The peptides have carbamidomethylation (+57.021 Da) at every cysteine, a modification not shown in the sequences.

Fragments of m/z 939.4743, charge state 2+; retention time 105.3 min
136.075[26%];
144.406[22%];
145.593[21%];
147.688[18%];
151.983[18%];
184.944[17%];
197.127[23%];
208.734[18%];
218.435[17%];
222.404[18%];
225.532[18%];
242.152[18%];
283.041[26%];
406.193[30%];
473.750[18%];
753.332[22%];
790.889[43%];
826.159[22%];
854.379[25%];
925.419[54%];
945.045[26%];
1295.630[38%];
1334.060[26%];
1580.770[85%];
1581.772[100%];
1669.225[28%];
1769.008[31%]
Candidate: [+42.0106]-AAIPSTGSLIATHDYYR
How sure: 0.90
Could also be: none
Error: +1.1 ppm; Intensity explained: 49%; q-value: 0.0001; Order not fixed by the main ion series: A1-I3, P4-T6, G7-I10, H13-R17
Peak annotations: imm. Y 136.075 | y5 753.332 | y14²⁺ 790.889 | y6 854.379 | y7 925.419 | y11 1295.630 | y14 1580.770 | y14 13C 1581.772

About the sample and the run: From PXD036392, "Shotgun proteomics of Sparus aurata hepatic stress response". Organism of origin: Sparus aurata. Sample conditions: material: liver; trial: overcrowding; time: 54 days. Cleaved with trypsin. Measurements were performed with Q Exactive as the instrument.